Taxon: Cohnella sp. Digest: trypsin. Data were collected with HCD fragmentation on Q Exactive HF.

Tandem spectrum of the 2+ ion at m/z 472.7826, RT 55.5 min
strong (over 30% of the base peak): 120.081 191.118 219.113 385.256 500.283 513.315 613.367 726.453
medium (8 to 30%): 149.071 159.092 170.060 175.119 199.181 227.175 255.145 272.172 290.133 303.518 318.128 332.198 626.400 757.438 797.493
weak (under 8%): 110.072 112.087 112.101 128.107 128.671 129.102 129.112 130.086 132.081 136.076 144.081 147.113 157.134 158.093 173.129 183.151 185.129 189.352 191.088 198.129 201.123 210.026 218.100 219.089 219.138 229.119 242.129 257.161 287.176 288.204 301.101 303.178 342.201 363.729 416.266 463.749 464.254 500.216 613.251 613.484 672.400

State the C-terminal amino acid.
R, that is, arginine.

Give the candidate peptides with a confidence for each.
FAILDIPR
Est. probability: 0.99

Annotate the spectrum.
imm. R-NH3 at 112.087, imm. F at 120.081, imm. R at 129.112, internal AI-CO at 157.134, y1-NH3 at 158.093, y1 at 175.119, internal AI at 185.129, a2 at 191.118, internal IL-CO at 199.181, internal LD-CO at 201.123, b2 at 219.113, internal IL at 227.175, internal LD at 229.119, y4-NH3 2+ at 242.129, y2-NH3 at 255.145, y2 at 272.172, b3 at 332.198, internal ILD at 342.201, y6 2+ at 363.729, y3 at 385.256, y4 at 500.283, y5 at 613.367, y6 at 726.453, y7 at 797.493

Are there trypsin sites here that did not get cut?
None present.

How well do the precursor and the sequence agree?
Computed m/z 472.7818, giving +1.6 ppm error.

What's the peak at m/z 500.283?
Identity of m/z 500.283: y4 - the last 4 residues (DIPR), charge 1+.

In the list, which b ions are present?
b2 and b3.